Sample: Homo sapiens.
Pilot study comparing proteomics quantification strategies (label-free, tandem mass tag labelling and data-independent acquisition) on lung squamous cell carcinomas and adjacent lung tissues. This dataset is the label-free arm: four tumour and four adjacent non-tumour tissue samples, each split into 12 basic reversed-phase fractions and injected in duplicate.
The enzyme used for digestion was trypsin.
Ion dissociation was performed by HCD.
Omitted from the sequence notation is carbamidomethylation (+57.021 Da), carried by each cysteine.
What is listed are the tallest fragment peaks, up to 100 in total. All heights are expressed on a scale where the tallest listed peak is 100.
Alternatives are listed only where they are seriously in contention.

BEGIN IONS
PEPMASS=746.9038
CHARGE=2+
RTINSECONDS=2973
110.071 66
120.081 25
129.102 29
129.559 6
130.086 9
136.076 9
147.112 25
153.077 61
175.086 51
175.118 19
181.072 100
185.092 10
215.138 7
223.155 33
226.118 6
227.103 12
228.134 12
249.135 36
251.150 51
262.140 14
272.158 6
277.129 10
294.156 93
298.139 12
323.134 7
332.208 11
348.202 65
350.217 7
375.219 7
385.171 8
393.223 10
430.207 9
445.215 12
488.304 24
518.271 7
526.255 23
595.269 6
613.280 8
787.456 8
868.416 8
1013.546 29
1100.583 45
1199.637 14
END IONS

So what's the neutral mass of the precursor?
1491.793 Da = 2 × (m/z − 1.00728).

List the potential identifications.
(carb)-HLVSPEALDLLDK - 0.99

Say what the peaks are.
110.071 -> imm H, 129.102 -> y1-H2O, 130.086 -> y1-NH3, 147.112 -> y1, 153.077 -> a1, 181.072 -> b1, 185.092 -> int SP, 227.103 -> int PE, 262.140 -> y2, 294.156 -> b2, 298.139 -> int PEA, 375.219 -> y3, 385.171 -> int SPEA, 393.223 -> b3, 488.304 -> y4, 787.456 -> y7, 1013.546 -> y9, 1100.583 -> y10, 1199.637 -> y11

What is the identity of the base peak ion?
m/z 181.072 is assigned as b1, that is, the first residue (H), charge 1+.